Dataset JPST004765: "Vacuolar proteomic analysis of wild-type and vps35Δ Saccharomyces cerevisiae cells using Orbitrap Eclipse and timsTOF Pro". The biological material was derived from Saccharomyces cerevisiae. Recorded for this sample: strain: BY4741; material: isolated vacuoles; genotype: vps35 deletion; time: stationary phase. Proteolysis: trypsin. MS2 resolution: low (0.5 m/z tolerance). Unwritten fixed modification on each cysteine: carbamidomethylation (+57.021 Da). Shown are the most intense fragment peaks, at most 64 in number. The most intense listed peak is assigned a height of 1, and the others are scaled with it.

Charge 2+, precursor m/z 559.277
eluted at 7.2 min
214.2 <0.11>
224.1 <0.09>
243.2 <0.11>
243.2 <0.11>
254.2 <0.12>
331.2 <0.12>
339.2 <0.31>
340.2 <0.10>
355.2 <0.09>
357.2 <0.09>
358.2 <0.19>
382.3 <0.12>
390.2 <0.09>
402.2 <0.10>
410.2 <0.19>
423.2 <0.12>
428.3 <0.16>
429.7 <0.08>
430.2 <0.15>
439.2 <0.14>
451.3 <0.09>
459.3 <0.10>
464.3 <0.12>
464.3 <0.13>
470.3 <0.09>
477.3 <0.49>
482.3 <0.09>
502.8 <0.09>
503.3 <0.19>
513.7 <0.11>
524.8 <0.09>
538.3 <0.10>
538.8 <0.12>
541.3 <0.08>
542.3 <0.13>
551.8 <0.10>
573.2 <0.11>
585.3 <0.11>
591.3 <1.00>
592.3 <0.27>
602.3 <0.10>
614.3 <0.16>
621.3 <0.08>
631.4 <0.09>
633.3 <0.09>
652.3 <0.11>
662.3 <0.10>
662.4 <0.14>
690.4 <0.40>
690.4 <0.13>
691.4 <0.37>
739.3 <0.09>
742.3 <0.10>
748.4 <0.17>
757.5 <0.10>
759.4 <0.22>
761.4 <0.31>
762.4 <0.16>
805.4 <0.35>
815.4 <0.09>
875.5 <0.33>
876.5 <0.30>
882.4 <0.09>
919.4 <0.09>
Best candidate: EINAVNSENK
Probability: 99%
Mods: none | Calculated monoisotopic mass: 1116.5411 Da | Intensity explained: 40% | Bonds covered: 6 of 9 | Species: Saccharomyces cerevisiae | Precursor neutral mass: 1116.539 Da
Peak labels: 390.2 is y(3), 477.3 is y(4), 591.3 is y(5), 690.4 is y(6), 761.4 is y(7), 875.5 is y(8), 243.2 is b(2), 357.2 is b(3), 428.3 is b(4), 459.3 is y(4)-H2O, 573.2 is y(5)-H2O, 339.2 is b(3)-H2O, 410.2 is b(4)-H2O, 592.3 is y(5) M+1, 762.4 is y(7) M+1